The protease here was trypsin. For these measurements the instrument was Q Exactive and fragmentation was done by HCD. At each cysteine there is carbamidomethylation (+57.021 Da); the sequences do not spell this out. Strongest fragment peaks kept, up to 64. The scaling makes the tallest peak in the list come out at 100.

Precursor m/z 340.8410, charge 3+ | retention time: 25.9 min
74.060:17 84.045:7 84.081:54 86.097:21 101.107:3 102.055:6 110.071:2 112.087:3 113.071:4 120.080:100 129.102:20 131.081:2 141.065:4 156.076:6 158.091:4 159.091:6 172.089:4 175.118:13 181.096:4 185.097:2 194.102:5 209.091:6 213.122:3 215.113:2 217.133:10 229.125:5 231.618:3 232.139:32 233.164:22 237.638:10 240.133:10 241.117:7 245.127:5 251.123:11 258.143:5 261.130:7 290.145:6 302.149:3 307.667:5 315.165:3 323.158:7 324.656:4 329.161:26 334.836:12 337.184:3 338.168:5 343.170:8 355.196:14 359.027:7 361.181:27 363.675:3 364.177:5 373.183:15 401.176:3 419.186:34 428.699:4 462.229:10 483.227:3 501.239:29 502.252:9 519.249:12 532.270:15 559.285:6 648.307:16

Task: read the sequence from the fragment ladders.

In neutral form, the 3+ precursor at m/z 340.8410 has a mass of 1019.501 Da.

Take water plus a proton (19.018) as the start and read the y series from the C-terminus:
y1 175.118: +156.100 = R
y2 232.139: +57.021 = G
y3 361.181: +129.042 = E
y4 462.229: +101.048 = T
y5 519.249: +57.020 = G
Difference between MH+ and the last y ion: 501.26 = a gap (residues unknown)

b-ion ladder, read starting at the N-terminus, from a single proton (1.007):
b2 258.143: +257.136 = a gap that fits A + W, or E + K, or R + T (order open)
b3 355.196: +97.053 = P
b5 559.285: +204.089 = a gap that fits F + G (order open)

Joining the ladders at b 355.196 and y 519.249: 147.07 = F

Result: [gap 257.136]PFGTEGR, incomplete where a mass is shown.

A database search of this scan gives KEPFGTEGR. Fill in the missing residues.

- KE: calculated 257.138, observed 257.136
Total: 1019.504 Da calculated, 1019.501 Da from the precursor.

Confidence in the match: firm, 99%
Explained peaks: 74.060: imm T; 84.045: imm E-H2O; 84.081: imm K-NH3; 101.107: a(1); 102.055: imm E; 112.087: imm R-NH3; 120.080: imm F; 158.091: y(1)-NH3; 172.089: y(3)-H2O^2; 175.118: y(1); 181.096: y(3)^2; 215.113: y(2)-NH3; 217.133: PF-CO internal; 231.618: y(4)^2; 232.139: y(2); 240.133: b(2)-H2O; 241.117: b(2)-NH3; 245.127: PF internal; 251.123: y(5)-H2O^2; 258.143: b(2); 302.149: PFG internal; 324.656: y(6)-H2O^2; 334.836: precursor-H2O^3; 337.184: b(3)-H2O; 338.168: b(3)-NH3; 343.170: y(3)-H2O; 355.196: b(3); 361.181: y(3); 373.183: y(7)-H2O^2; 462.229: y(4); 501.239: y(5)-H2O; 519.249: y(5); 559.285: b(5); 648.307: y(6)-H2O